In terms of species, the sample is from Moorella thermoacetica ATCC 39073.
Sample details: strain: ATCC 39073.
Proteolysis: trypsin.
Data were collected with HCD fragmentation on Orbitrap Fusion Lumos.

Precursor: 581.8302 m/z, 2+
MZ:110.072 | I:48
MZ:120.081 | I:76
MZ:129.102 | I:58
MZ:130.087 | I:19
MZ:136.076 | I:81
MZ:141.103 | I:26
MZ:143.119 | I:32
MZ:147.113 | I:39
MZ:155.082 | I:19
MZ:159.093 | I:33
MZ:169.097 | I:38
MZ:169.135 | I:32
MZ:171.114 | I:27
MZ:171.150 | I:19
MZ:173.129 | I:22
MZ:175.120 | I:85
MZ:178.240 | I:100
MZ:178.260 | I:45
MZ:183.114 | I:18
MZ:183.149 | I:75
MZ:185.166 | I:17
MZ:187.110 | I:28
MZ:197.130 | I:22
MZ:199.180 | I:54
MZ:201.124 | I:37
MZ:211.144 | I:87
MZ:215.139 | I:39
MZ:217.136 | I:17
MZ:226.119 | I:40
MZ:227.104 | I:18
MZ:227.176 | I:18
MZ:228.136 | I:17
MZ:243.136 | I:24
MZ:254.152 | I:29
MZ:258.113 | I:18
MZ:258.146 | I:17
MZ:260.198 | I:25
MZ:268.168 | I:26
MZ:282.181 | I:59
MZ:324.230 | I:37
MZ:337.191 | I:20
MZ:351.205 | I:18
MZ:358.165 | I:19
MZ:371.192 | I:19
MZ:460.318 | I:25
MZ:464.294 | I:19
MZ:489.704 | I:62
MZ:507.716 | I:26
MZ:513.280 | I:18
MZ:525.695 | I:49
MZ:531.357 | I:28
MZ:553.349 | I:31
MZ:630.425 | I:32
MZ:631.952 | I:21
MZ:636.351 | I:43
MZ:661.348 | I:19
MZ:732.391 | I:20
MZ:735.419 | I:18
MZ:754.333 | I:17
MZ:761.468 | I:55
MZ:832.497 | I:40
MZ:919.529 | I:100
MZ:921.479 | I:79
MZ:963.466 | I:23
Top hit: GSVSAMVASILK
Reliability: near certain, 99%
Elemental formula: C50H91N13O16S | Precursor mass error: +2.7 ppm | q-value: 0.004 | Residues the ladder does not order: G1-V3, S9-I10
Explained peaks:
129.102: y1-H2O+
130.087: y1-NH3+
147.113: y1+
226.119: b3-H2O+
260.198: y2+
460.318: y4+
531.357: y5+
630.425: y6+
761.468: y7+
832.497: y8+
919.529: y9+